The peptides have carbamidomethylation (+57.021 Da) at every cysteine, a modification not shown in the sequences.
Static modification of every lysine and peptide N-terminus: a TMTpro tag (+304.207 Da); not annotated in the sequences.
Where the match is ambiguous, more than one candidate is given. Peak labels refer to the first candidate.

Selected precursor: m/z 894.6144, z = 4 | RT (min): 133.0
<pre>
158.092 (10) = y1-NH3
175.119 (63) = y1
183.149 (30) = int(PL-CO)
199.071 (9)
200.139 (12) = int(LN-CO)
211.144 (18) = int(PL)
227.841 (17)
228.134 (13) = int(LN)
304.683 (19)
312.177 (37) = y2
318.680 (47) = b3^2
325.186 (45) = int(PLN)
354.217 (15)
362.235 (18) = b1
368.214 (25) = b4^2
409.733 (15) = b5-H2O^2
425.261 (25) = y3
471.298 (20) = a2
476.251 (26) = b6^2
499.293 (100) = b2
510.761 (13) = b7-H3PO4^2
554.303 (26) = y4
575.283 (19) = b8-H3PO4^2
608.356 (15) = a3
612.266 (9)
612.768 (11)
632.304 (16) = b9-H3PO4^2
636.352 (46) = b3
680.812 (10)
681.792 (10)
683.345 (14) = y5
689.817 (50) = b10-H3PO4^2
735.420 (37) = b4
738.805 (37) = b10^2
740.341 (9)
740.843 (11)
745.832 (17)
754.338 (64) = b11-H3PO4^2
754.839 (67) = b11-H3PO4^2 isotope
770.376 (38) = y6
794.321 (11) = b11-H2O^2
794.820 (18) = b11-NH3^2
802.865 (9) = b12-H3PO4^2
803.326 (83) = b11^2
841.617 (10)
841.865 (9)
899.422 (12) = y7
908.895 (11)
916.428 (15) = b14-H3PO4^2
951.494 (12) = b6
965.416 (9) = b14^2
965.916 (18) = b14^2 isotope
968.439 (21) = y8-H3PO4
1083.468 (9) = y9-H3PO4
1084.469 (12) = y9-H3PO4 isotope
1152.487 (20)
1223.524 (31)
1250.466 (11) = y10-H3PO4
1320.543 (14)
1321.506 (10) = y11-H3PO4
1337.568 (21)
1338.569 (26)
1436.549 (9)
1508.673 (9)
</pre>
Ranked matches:
* GHHVTDS[Phospho]ENDEPLNLNAS[Phospho]DS[Phospho]ESEELHR (confidence 0.98)
PTMs: phosphorylation on S7, phosphorylation on S18 and phosphorylation on S20 | Chemical formula: C130[13C]7H215N40[15N]2O64P3 | Calculated monoisotopic mass: 3574.4249 Da | Precursor error: +1.0 ppm | Backbone bonds with an ion: 15 of 26 | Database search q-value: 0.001 | Order not shown by the fragments: T5-D6, S7-D10, P12-N14, L15-S20

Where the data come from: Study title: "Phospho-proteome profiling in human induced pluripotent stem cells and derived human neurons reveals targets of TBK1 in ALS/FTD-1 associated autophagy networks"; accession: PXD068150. Sample source (organism): Homo sapiens. Sample details: method: TMTpro 18-plex, Orbitrap HCD MS2. The digesting enzyme was trypsin. Note that fragmentation was by HCD.